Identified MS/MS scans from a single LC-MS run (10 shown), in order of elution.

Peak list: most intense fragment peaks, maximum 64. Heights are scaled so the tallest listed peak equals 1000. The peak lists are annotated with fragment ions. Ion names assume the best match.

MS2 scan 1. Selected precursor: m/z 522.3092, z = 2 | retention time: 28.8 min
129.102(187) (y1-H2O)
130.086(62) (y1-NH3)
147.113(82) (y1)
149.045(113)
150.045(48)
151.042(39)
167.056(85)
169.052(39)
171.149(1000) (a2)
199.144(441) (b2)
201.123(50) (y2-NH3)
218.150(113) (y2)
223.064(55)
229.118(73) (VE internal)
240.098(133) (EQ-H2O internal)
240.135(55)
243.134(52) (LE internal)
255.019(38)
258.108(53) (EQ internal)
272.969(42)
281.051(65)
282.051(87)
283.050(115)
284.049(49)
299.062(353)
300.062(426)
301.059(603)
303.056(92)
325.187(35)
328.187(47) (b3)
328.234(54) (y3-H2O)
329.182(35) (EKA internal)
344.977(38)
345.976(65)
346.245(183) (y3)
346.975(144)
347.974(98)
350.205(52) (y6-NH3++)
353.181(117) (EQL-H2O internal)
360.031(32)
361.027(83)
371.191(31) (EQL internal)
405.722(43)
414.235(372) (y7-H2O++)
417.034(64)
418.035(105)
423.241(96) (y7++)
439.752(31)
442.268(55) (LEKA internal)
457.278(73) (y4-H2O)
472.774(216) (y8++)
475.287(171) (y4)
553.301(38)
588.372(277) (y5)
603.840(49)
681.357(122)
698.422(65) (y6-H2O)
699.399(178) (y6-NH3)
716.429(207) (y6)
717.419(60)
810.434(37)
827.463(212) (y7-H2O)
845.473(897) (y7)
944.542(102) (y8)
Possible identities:
  VVEQLEKAK | 0.99
Mass error: +1.5 ppm; Species: Homo sapiens; Measured neutral mass: 1042.604 Da

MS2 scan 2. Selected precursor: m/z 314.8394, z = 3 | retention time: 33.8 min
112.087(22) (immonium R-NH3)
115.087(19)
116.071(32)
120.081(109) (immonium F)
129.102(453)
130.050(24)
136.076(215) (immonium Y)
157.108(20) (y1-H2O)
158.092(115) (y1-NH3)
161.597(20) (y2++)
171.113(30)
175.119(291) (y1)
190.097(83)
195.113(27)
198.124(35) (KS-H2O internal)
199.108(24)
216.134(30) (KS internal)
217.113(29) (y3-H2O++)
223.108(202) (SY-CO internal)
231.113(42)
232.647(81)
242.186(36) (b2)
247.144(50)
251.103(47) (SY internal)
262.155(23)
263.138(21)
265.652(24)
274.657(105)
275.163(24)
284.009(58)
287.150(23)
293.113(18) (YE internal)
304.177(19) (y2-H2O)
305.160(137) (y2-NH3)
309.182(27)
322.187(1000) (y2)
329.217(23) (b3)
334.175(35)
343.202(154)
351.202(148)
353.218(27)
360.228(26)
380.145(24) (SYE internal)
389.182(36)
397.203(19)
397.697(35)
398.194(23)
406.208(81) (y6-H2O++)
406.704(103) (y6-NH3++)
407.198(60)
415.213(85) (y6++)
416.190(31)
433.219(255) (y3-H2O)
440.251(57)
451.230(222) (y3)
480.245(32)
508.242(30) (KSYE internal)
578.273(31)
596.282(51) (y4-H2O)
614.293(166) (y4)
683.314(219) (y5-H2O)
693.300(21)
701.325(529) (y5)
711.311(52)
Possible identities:
  LKSYEFR | 0.99
Mass error: -0.7 ppm; Species: Homo sapiens; Measured neutral mass: 941.496 Da

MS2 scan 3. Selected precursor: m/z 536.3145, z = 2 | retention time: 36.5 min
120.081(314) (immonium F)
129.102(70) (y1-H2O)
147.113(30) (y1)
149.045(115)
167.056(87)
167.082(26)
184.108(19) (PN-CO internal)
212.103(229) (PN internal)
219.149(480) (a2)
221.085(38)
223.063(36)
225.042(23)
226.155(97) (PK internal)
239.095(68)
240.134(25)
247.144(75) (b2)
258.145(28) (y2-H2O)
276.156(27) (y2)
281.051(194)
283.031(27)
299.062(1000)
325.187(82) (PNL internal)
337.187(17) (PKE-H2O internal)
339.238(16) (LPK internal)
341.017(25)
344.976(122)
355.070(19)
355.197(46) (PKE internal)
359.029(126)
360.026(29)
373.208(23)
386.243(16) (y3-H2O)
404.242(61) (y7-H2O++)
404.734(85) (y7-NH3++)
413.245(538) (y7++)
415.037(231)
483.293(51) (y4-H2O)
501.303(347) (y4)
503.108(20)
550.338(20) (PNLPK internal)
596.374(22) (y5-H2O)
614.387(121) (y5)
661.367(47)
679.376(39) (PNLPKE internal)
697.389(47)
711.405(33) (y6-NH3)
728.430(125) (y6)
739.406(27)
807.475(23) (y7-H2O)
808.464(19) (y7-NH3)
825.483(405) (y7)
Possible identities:
  FVPNLPKEK | 0.99
Mass error: +1.9 ppm; Species: Homo sapiens; Measured neutral mass: 1070.614 Da

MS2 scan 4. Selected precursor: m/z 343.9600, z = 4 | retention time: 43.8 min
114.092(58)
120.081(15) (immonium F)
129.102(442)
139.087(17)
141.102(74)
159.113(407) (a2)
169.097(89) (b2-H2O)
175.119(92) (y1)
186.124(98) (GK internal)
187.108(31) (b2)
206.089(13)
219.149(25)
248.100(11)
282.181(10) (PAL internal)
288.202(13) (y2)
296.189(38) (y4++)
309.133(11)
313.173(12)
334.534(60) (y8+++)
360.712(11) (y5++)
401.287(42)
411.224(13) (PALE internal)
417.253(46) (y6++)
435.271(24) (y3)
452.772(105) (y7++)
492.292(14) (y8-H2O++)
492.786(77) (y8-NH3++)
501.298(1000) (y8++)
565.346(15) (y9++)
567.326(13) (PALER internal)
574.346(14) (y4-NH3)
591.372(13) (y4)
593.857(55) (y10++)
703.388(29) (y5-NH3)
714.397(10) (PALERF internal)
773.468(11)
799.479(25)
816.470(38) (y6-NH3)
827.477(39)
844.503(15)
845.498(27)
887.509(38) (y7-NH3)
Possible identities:
  SVGKPALERFLR | 0.90
Mass error: +8.9 ppm; Species: Homo sapiens; Measured neutral mass: 1371.811 Da

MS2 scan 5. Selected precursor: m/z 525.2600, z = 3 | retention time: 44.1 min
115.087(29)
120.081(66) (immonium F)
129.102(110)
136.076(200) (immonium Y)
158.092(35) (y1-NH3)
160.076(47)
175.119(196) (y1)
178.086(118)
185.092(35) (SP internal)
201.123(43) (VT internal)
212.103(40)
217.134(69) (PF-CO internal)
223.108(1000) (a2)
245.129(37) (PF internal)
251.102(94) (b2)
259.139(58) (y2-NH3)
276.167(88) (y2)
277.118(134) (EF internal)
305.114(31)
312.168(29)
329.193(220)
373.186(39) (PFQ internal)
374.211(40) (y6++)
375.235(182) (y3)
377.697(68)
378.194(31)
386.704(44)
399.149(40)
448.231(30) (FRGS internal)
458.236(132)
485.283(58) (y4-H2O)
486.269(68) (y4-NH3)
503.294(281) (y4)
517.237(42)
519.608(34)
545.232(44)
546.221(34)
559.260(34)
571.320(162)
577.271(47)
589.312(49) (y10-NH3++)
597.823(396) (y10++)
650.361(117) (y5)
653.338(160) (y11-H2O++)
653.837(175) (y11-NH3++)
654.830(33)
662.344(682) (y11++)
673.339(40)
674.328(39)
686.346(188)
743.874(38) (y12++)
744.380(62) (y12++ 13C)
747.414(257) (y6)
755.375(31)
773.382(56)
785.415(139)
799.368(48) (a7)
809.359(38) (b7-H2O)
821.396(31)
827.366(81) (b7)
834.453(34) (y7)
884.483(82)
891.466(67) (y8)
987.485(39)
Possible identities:
  SYEFRGSPFQVTR | 0.90
Mass error: -6.5 ppm; Species: Homo sapiens; Measured neutral mass: 1572.758 Da

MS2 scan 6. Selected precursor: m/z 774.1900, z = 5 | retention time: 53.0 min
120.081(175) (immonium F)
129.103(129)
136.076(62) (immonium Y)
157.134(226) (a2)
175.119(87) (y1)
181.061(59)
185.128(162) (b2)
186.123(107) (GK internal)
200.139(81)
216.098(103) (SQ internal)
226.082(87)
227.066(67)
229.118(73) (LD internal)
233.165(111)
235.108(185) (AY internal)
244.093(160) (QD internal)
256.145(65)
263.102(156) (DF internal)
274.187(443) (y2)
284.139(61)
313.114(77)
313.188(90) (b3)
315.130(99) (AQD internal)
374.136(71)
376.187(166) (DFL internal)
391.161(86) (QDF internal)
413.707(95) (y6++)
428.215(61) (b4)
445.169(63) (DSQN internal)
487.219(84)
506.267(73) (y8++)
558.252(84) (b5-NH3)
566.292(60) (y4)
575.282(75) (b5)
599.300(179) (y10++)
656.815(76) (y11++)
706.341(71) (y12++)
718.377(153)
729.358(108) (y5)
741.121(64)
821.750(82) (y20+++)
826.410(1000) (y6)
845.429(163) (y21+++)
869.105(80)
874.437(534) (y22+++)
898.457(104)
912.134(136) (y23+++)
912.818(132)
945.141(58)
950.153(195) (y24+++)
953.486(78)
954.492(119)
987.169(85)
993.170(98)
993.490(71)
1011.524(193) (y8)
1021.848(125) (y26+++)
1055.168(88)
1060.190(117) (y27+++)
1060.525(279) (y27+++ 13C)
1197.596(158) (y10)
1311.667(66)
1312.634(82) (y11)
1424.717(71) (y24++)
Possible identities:
  LAQDFLDSQNLSAYNTRLFKEVDGEGKPYYEVR isolated at M+1 | 0.90
Species: Homo sapiens; Measured neutral mass: 3865.914 Da (M+1 peak)

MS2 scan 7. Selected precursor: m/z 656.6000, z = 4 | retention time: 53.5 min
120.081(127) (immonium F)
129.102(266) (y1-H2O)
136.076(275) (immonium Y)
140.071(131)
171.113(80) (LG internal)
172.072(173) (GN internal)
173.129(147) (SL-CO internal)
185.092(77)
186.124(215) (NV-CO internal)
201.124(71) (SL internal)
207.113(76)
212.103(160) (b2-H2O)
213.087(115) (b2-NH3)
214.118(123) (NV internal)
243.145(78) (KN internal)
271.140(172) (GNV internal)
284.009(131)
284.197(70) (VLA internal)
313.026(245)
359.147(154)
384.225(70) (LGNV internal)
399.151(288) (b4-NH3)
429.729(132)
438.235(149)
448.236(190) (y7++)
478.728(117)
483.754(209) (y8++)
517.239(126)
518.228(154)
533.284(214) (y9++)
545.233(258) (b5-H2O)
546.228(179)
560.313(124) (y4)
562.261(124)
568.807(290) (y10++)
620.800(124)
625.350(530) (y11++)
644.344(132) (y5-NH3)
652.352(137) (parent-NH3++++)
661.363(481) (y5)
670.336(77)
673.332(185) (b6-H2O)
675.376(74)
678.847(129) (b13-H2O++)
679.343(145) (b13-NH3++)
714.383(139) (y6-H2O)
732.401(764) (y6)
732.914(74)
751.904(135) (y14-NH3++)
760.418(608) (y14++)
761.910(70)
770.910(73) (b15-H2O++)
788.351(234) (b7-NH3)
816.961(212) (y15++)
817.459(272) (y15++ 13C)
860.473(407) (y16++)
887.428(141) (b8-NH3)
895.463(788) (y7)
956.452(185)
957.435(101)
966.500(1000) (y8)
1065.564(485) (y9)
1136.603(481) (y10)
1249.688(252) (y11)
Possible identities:
  QTEGFKNVSLGNVLAVAYATQREK | 0.90
Mass error: -2.2 ppm; Species: Homo sapiens; Measured neutral mass: 2622.371 Da

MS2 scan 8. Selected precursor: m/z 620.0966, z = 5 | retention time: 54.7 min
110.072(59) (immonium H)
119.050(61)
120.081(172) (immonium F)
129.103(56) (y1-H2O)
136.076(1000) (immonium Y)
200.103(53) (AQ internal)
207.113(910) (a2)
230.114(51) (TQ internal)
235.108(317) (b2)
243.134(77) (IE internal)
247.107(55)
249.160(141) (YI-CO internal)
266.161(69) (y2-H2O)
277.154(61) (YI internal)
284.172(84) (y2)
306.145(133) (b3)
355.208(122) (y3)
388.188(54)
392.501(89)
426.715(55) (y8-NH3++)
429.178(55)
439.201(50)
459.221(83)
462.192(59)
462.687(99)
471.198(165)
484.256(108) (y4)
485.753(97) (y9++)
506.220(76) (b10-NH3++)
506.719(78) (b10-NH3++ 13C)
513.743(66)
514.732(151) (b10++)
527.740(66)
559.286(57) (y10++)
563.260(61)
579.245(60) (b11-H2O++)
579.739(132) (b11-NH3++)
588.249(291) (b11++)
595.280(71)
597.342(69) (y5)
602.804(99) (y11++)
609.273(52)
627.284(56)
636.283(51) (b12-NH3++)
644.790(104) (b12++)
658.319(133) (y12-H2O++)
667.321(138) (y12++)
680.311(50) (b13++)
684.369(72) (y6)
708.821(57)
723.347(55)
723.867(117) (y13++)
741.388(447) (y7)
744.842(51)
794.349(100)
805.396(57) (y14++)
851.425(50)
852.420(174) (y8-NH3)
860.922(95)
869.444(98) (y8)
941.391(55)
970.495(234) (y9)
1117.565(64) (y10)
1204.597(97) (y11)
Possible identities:
  AYAANSHQGQM[Oxidation]LAQYIESFTQGSIEAHK | 0.99
Mass error: +1.9 ppm; Species: Homo sapiens; Measured neutral mass: 3095.447 Da

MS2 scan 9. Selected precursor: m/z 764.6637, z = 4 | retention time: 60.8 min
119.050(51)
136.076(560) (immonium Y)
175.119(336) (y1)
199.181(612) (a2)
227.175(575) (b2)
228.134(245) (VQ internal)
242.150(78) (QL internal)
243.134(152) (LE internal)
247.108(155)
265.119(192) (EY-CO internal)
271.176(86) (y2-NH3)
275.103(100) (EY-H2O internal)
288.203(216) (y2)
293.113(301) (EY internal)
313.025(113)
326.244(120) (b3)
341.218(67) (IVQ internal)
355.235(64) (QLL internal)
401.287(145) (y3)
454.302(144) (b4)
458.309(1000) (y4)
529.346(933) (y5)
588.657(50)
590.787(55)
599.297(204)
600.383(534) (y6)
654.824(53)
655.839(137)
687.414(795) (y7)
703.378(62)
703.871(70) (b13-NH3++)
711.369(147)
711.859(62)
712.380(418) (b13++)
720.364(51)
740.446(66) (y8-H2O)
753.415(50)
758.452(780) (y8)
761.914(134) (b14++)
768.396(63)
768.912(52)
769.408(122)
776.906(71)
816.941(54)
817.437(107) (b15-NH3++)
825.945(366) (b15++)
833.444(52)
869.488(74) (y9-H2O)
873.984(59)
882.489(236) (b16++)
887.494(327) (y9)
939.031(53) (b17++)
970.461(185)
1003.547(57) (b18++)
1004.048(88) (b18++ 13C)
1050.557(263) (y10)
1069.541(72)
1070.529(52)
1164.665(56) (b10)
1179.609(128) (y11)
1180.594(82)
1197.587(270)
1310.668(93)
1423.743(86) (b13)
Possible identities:
  LIVQPNTRLEGSDVQLLEYEASAAGLIR | 0.99
Mass error: -3.0 ppm; Species: Homo sapiens; Measured neutral mass: 3054.626 Da

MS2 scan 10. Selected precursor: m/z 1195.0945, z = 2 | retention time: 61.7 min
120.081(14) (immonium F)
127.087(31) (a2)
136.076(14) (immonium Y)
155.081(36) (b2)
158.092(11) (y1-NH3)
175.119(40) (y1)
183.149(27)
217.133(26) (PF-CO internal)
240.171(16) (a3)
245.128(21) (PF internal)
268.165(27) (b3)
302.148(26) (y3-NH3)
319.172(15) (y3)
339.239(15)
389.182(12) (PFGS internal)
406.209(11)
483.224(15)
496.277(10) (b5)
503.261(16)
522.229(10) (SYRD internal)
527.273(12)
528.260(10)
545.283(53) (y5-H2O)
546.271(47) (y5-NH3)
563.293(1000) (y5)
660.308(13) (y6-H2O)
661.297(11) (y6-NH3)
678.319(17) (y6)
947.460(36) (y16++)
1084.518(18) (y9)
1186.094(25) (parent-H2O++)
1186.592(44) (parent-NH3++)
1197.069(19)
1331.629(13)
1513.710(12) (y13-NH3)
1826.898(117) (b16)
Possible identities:
  GPIVESYIGFIESYRDPFGSR | 0.90
Mass error: -0.2 ppm; Species: Homo sapiens; Measured neutral mass: 2388.174 Da

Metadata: Source species: Homo sapiens. Protease: trypsin. Fragmentation mode: HCD.